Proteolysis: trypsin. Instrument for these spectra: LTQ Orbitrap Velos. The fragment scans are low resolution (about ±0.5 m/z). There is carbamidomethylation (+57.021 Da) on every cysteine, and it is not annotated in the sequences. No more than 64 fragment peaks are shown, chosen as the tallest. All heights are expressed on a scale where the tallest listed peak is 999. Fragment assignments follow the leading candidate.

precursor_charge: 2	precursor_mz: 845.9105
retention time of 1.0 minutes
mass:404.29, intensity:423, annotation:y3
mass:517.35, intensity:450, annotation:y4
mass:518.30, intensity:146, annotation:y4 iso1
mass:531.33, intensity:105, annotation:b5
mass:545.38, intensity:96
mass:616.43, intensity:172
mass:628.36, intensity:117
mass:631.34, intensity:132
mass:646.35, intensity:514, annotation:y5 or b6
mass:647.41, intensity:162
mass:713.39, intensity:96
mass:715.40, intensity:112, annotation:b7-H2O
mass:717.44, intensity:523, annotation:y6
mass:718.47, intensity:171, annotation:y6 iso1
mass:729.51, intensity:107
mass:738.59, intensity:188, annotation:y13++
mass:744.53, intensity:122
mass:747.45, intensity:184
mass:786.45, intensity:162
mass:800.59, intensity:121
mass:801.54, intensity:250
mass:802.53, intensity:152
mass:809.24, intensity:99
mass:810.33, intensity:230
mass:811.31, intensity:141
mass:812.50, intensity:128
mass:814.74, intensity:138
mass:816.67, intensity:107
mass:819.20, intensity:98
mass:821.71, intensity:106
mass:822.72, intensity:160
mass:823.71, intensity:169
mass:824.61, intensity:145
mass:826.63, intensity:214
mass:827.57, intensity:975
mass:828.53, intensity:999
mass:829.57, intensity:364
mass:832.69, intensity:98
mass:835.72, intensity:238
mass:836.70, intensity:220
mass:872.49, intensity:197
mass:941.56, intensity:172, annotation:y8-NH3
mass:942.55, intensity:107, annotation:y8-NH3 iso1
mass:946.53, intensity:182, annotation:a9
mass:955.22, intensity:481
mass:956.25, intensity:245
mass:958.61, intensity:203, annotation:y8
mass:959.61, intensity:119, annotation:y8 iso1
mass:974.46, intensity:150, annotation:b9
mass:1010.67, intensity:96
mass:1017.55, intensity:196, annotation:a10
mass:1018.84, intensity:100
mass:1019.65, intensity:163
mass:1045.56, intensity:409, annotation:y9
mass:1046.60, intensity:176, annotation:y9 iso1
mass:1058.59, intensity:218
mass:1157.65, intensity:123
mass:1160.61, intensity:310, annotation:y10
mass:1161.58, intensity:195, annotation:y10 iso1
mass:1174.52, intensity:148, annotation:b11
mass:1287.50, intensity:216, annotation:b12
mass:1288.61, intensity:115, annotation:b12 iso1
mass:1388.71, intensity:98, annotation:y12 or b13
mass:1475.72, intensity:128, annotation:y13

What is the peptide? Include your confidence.
SQSDLDSIQAEITQR [99%]

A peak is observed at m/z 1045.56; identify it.
The ion observed at m/z 1045.56 is y9. It represents the last 9 residues (SIQAEITQR), charge 1+.